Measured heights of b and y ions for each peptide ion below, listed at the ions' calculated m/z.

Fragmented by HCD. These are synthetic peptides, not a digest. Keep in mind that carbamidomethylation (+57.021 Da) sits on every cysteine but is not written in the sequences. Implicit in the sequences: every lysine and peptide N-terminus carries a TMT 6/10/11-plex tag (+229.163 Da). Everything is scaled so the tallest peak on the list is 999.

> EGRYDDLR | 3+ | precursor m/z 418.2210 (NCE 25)
175.12 : 30 "y1"
286.67 : 30 "b3²⁺"
288.20 : 490 "y2"
359.21 : 20 "b1"
403.23 : 40 "y3"
419.21 : 200 "y6²⁺"
425.72 : 80 "b5²⁺"
447.73 : 50 "y7²⁺"
483.23 : 999 "b6²⁺"
518.26 : 10 "y4"
539.77 : 30 "b7²⁺"
681.32 : 20 "y5"

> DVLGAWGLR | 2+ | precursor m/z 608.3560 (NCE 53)
175.12 : 529 "y1"
288.20 : 40 "y2"
345.20 : 999 "b1"
444.27 : 450 "b2"
531.30 : 40 "y4"
557.35 : 230 "b3"
602.34 : 20 "y5"
614.37 : 450 "b4"
659.36 : 30 "y6"
685.41 : 130 "b5"
772.45 : 20 "y7"
871.51 : 50 "y8"

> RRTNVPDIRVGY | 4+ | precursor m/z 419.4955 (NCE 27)
182.08 : 180 "y1"
239.10 : 130 "y2"
253.16 : 420 "b4³⁺"
286.18 : 110 "b5³⁺"
318.53 : 140 "b6³⁺"
338.17 : 30 "y3"
356.88 : 999 "b7³⁺"
379.24 : 310 "b4²⁺"
394.57 : 30 "b8³⁺"
410.22 : 210 "y7²⁺"
428.77 : 190 "b5²⁺"
446.60 : 430 "b9³⁺"
479.63 : 70 "b10³⁺"
494.27 : 320 "y4"
498.63 : 619 "b11³⁺"
534.81 : 599 "b7²⁺"
591.35 : 60 "b8²⁺"
607.36 : 809 "y5"
722.38 : 500 "y6"
819.44 : 539 "y7"
918.50 : 40 "y8"

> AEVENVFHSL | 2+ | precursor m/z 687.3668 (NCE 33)
110.07 : 999 "Imm-H"
132.10 : 20 "y1"
219.13 : 40 "y2"
301.21 : 40 "b1"
356.19 : 549 "y3"
430.25 : 120 "b2"
503.26 : 100 "y4"
529.32 : 150 "b3"
578.30 : 410 "b8²⁺"
602.33 : 20 "y5"
621.82 : 350 "b9²⁺"
658.36 : 190 "b4"
772.40 : 679 "b5"
871.47 : 769 "b6"
1018.54 : 929 "b7"

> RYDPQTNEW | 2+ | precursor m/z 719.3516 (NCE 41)
205.10 : 80 "y1"
334.14 : 20 "y2"
381.21 : 50 "b4²⁺"
386.27 : 170 "b1"
445.24 : 120 "b5²⁺"
495.76 : 40 "b6²⁺"
549.33 : 80 "b2"
552.79 : 60 "b7²⁺"
664.36 : 999 "b3"
761.41 : 50 "b4"
889.47 : 70 "b5"
990.52 : 20 "b6"
1104.56 : 30 "b7"

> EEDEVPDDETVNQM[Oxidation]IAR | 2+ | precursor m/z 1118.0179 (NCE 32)
175.12 : 166 "y1"
246.16 : 44 "y2"
359.21 : 189 "b1"
488.26 : 166 "b2"
603.28 : 788 "b3"
732.32 : 999 "b4"
831.39 : 821 "b5"
928.45 : 22 "b6"
948.49 : 22 "y8"
1043.47 : 266 "b7"
1077.54 : 189 "y9"
1158.50 : 200 "b8"
1192.56 : 44 "y10"
1287.54 : 78 "b9"
1388.59 : 67 "b10"
1404.64 : 111 "y12"
1487.66 : 44 "b11"
1503.71 : 22 "y13"
1601.70 : 33 "b12"
1632.75 : 11 "y14"

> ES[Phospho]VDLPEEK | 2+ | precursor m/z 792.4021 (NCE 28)
359.21 : 310 "b1"
376.28 : 320 "y1"
505.32 : 220 "y2"
526.21 : 140 "b2"
625.28 : 40 "b3"
634.36 : 40 "y3"
731.41 : 999 "y4"
740.31 : 460 "b4"
844.50 : 729 "y5"
853.39 : 270 "b5"
959.52 : 220 "y6"
1058.59 : 200 "y7"
1079.49 : 30 "b7"
1208.53 : 20 "b8"
1225.59 : 30 "y8"

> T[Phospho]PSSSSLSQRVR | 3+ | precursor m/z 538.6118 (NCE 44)
175.12 : 999 "y1"
274.19 : 220 "y2"
279.68 : 40 "y4²⁺"
323.19 : 70 "y5²⁺"
379.74 : 50 "y6²⁺"
411.18 : 400 "b1"
423.25 : 70 "y7²⁺"
430.29 : 50 "y3"
466.77 : 60 "y8²⁺"
510.28 : 150 "y9²⁺"
553.80 : 220 "y10²⁺"
558.35 : 50 "y4"
602.33 : 789 "y11²⁺"
645.38 : 170 "y5"
845.50 : 30 "y7"
1106.59 : 60 "y10"

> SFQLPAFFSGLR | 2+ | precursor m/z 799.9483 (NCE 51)
175.12 : 549 "y1"
288.20 : 60 "y2"
317.20 : 809 "b1"
345.22 : 60 "y3"
432.26 : 60 "y4"
464.27 : 579 "b2"
579.32 : 50 "y5"
592.33 : 999 "b3"
705.41 : 390 "b4"
726.39 : 20 "y6"
797.43 : 20 "y7"
802.47 : 40 "b5"
873.50 : 70 "b6"
894.48 : 70 "y8"
1007.57 : 20 "y9"

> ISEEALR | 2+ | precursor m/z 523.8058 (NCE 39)
175.12 : 999 "y1"
288.20 : 60 "y2"
343.25 : 250 "b1"
359.24 : 390 "y3"
430.29 : 100 "b2"
488.28 : 250 "y4"
559.33 : 330 "b3"
617.33 : 50 "y5"
688.37 : 709 "b4"
704.36 : 330 "y6"
759.41 : 659 "b5"
872.49 : 200 "b6"

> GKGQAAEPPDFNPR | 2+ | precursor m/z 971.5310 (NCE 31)
175.12 : 40 "y1"
272.17 : 120 "y2"
386.21 : 30 "y3"
533.28 : 849 "y4"
550.83 : 30 "b7²⁺"
599.35 : 30 "b8²⁺"
644.45 : 70 "b2"
648.31 : 20 "y5"
701.47 : 40 "b3"
705.39 : 70 "b10²⁺"
745.36 : 20 "y6"
778.93 : 20 "b11²⁺"
828.44 : 30 "y13²⁺"
835.95 : 90 "b12²⁺"
842.42 : 939 "y7"
884.48 : 20 "b13²⁺"
900.57 : 90 "b5"
1042.50 : 40 "y9"
1100.65 : 999 "b7"
1113.53 : 50 "y10"
1197.70 : 30 "b8"
1298.61 : 60 "y12"
1409.78 : 430 "b10"
1556.85 : 20 "b11"
1670.89 : 40 "b12"